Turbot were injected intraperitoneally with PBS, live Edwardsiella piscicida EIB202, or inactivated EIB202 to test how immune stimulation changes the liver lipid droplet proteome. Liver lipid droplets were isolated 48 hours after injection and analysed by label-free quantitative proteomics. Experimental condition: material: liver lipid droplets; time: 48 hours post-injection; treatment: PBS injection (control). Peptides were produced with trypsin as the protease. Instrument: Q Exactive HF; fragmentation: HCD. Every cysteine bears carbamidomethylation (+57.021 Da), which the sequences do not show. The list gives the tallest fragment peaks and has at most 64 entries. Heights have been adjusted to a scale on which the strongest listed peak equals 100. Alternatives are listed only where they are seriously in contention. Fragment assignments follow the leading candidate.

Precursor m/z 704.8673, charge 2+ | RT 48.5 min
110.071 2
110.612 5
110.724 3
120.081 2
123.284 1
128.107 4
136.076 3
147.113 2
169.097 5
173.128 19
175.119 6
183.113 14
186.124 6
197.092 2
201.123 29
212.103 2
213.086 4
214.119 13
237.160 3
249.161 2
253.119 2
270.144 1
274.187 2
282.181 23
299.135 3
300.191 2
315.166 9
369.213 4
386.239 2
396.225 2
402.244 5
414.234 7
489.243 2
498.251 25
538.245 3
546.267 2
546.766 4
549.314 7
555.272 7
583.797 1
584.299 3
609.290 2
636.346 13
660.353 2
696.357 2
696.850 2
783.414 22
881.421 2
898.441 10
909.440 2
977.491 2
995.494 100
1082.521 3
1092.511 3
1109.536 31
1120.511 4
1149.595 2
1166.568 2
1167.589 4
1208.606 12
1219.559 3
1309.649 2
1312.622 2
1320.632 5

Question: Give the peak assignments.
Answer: y(1) = 175.119, y(2) = 274.187, y(4) = 402.244, y(5) = 549.314, y(6) = 636.346, y(7) = 783.414, y(8) = 898.441, y(9) = 995.494, y(9)²⁺ = 498.251, y(10) = 1109.536, y(10)²⁺ = 555.272, y(11) = 1208.606, y(12) = 1309.649, b(2) = 201.123, b(3) = 300.191, b(4) = 414.234, y(8)-NH3 = 881.421, y(9)-H2O = 977.491, y(9)-H2O²⁺ = 489.243, y(10)-NH3 = 1092.511, y(10)-H2O²⁺ = 546.267, b(2)-H2O = 183.113, b(3)-H2O = 282.181, b(4)-H2O = 396.225, b(6)-NH3 = 609.290, a(2) = 173.128, a(4) = 386.239, parent-NH3²⁺ = 696.357, int(VN-CO) = 186.124, int(NP) = 212.103, int(PD) = 213.086, int(VN) = 214.119, int(TVN) = 315.166, imm F = 120.081

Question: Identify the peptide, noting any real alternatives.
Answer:
* VTVNPDFSFGAVR [99%]

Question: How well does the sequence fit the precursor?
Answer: The computed m/z is 704.8646; the error is therefore +3.8 ppm.

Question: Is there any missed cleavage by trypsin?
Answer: No, none.